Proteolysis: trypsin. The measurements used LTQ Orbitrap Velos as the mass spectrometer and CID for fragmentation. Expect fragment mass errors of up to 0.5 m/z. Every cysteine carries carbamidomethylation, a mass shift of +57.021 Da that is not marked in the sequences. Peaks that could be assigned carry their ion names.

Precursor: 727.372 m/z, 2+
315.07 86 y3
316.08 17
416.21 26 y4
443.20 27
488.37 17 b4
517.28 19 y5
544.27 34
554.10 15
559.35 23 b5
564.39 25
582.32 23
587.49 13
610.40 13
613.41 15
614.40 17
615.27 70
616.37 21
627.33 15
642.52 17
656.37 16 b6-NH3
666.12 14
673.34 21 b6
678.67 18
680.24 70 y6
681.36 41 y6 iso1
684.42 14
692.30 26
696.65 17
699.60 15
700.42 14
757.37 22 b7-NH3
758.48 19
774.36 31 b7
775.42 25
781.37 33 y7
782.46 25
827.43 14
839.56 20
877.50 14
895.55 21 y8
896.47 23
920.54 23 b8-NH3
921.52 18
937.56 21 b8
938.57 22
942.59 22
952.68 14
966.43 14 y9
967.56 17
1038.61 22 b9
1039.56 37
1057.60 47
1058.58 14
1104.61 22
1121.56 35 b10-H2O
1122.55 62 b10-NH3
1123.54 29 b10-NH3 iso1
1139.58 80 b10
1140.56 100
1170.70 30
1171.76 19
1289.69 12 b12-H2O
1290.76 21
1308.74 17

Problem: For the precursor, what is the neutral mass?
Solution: Multiplying (m/z − 1.00728) by 2 gives a neutral mass of 1452.729 Da.

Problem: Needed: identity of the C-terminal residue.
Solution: Glutamine, Q.

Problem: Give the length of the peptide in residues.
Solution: It has 13 residues.

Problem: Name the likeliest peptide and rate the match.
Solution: LNLFANTYTTPAQ
Certainty: 99%

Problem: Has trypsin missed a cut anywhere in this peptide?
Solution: No missed sites.

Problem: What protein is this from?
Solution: Small ribosomal subunit protein bS20 (rpsT, Q601R6, Mesomycoplasma hyopneumoniae), residues 78 to 90.

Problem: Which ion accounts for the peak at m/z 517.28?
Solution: The signal at m/z 517.28 corresponds to y5, namely the last 5 residues (TTPAQ), charge 1+.